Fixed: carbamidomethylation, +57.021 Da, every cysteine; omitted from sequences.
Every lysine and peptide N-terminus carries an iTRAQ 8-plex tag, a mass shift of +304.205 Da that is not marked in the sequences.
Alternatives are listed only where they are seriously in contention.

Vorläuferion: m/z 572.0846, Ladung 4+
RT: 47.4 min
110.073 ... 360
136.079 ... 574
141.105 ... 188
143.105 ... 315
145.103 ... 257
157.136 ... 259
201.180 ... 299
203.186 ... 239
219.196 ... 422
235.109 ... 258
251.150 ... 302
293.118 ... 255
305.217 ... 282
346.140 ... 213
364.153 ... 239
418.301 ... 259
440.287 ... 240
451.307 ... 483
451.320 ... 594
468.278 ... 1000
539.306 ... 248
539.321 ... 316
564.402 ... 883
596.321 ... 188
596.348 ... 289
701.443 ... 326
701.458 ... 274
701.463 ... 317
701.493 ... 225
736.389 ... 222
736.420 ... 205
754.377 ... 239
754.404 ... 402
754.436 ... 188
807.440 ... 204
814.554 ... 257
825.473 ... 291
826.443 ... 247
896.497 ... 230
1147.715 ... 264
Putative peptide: YAGTGAAIEYAVLHLK [very high]
Modifications: only the fixed ones
Formula: C92[13C]14H169N25[15N]2O28
Precursor error: +2.3 ppm
Bond coverage: 8 of 15
Neutral mass: 2284.309 Da
What each peak is: 110.073 imm. H | 346.140 internal EYA-H2O | 364.153 internal EYA | 440.287 a1 | 451.320 y1 | 468.278 b1 | 539.306 b2 | 564.402 y2 | 701.463 y3 | 736.389 b5-H2O | 754.404 b5 | 807.440 b6-H2O | 814.554 y4 | 1147.715 y7

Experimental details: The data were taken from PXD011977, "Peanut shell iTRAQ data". Species of origin: Arachis hypogaea. Sample details: run type: fraction series; material: shell; extract: high-pH reversed-phase peptide fraction; itraq channels: mixed treatment conditions. The digesting enzyme was trypsin. MS instrument: TripleTOF 5600.